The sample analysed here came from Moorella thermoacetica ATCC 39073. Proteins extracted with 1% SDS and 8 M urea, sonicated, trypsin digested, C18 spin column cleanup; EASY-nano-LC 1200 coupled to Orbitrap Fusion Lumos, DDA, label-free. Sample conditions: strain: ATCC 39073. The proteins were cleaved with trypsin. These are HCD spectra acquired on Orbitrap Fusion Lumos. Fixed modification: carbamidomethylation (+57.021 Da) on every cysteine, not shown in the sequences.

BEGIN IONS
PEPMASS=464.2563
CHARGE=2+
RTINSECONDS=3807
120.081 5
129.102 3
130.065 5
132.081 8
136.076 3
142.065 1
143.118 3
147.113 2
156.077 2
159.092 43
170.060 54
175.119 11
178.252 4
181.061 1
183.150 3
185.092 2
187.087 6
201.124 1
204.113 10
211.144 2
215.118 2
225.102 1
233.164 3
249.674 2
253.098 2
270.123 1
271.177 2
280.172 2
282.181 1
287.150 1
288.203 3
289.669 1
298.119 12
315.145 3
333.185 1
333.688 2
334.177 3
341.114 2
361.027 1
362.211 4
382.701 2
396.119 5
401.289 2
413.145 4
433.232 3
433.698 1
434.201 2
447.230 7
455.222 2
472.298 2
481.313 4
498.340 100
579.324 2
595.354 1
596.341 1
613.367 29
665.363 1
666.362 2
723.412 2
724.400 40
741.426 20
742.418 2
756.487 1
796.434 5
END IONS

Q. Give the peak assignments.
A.
ion	m/z
y(1) +R	175.119
y(2) +L	288.203
y(3) +L	401.289
y(4) +P	498.340
y(4)++	249.674
y(5) +D	613.367
y(6) +Q	741.426
b(2) +WQ	315.145
y(2)-NH3	271.177
y(4)-NH3	481.313
y(5)-H2O	595.354
y(5)-NH3	596.341
y(6)-H2O	723.412
y(6)-NH3	724.400
y(6)-H2O++	362.211
b(2)-NH3	298.119
b(3)-NH3	413.145
a(2)	287.150
int PL-CO	183.150
int PL	211.144
imm W	159.092

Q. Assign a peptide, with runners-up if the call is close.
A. WQDPLLR
ID confidence: 99%

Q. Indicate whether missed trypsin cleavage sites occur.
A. Count: 0.

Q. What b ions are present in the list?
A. b2.